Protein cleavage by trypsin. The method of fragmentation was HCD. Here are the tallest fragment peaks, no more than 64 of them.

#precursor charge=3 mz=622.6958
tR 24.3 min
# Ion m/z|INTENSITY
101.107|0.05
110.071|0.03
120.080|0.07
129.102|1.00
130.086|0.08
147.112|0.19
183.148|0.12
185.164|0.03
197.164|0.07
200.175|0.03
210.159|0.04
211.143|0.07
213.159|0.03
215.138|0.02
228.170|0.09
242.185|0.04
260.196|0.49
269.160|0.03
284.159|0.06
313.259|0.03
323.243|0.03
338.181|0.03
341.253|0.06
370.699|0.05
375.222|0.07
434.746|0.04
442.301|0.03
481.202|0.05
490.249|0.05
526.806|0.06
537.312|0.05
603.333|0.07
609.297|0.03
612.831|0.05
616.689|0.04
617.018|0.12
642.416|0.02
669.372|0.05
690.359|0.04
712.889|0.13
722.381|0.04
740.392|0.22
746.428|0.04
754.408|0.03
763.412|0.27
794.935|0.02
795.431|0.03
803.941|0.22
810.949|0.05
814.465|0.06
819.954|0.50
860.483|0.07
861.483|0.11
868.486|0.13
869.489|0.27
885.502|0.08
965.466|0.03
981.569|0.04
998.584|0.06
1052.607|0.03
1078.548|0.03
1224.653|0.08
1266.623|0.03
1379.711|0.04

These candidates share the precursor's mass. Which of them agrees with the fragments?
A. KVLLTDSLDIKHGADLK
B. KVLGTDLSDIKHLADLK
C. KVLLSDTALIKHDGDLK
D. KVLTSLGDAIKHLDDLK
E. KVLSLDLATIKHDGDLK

Result: D, KVLTSLGDAIKHLDDLK.

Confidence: confident, 99%
Fragment matches:
m/z 147.11: y1
m/z 260.20: y2
m/z 375.22: y3
m/z 490.25: y4
m/z 603.33: y5
m/z 740.39: y6
m/z 370.70: y6++
m/z 868.49: y7
m/z 434.75: y7++
m/z 981.57: y8
m/z 1052.61: y9
m/z 526.81: y9++
m/z 1224.65: y11
m/z 612.83: y11++
m/z 669.37: y12++
m/z 712.89: y13++
m/z 763.41: y14++
m/z 819.95: y15++
m/z 869.49: y16++
m/z 228.17: b2
m/z 341.25: b3
m/z 442.30: b4
m/z 642.42: b6
m/z 814.47: b8
m/z 885.50: b9
m/z 998.58: b10
m/z 746.43: b14++
m/z 803.94: b15++
m/z 860.48: b16++
m/z 129.10: y1-H2O
m/z 130.09: y1-NH3
m/z 242.19: y2-H2O
m/z 722.38: y6-H2O
m/z 754.41: y14-H2O++
m/z 810.95: y15-H2O++
m/z 210.16: b2-H2O
m/z 211.14: b2-NH3
m/z 323.24: b3-H2O
m/z 794.94: b15-H2O++
m/z 795.43: b15-NH3++
m/z 101.11: a1
m/z 200.18: a2
m/z 313.26: a3
m/z 616.69: p-H2O+++
m/z 617.02: p-NH3+++
m/z 185.16: internal VL-CO
m/z 213.16: internal VL
m/z 215.14: internal LT
m/z 481.20: internal HLDD
m/z 110.07: imm H